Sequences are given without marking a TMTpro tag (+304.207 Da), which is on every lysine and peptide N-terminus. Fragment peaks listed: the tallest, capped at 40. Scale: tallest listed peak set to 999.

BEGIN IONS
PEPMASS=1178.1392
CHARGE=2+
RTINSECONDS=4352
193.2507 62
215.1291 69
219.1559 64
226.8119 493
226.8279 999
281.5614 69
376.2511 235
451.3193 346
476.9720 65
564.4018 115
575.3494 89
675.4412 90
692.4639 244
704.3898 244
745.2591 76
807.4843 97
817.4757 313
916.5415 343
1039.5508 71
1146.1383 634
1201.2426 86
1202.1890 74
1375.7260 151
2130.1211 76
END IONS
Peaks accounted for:
ion	m/z
y1	451.3193
y2	564.4018
y3	692.4639
y4	807.4843
b1	376.2511
b4	575.3494
b5	704.3898
b6	817.4757
b7	916.5415
y3-NH3	675.4412
parent-CH4SO 2+	1146.1383
Call: AAGAELVGM(+15.99)EDLADQIK, 0.99
Modifications: oxidation on M9
Elemental formula: C89[13C]14H173N21[15N]4O34S
Theoretical neutral mass: 2354.2649 Da
Mass error: -0.4 ppm
Matched intensity: 54%
Bonds covered: 9 of 16
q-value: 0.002
Neutral mass: 2354.264 Da
Residues the ladder does not order: A2-A4, G8-A13

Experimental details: Peptides were produced with trypsin as the protease. Instrument | Orbitrap Fusion Lumos.